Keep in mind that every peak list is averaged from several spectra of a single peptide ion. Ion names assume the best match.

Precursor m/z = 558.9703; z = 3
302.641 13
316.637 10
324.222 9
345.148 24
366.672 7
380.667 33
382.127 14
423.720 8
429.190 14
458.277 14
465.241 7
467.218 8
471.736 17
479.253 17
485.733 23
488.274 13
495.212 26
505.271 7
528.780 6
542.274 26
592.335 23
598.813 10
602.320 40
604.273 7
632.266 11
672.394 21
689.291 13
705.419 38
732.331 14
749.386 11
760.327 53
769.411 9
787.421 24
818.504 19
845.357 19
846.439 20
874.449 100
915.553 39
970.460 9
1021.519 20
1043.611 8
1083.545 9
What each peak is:
  316.637 b(5)²⁺
  324.222 internal PIL
  345.148 b(6)²⁺
  380.667 b(7)²⁺
  382.127 b(3)
  429.190 b(8)²⁺
  458.277 y(8)²⁺
  467.218 a(4)
  479.253 y(4)
  485.733 b(9)²⁺
  495.212 b(4)
  542.274 b(10)²⁺
  592.335 y(5)
  598.813 b(11)²⁺
  604.273 a(5)
  632.266 b(5)
  689.291 b(6)
  705.419 y(6)
  732.331 a(7)
  760.327 b(7)
  769.411 y(14)²⁺
  818.504 y(7)
  915.553 y(8)
  970.460 b(9)
  1043.611 y(10)
  1083.545 b(10)
Assignment: HEDLHGAPILIFANK
Assignment confidence: confident, 99%
Other possibilities: none
Modifications: none
Molecular formula: C77H119N21O21
Calculated monoisotopic mass: 1673.8889 Da
Cleavages seen: 10 of 14

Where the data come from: The specimen is from Zea mays. Fragmentation technique: CID.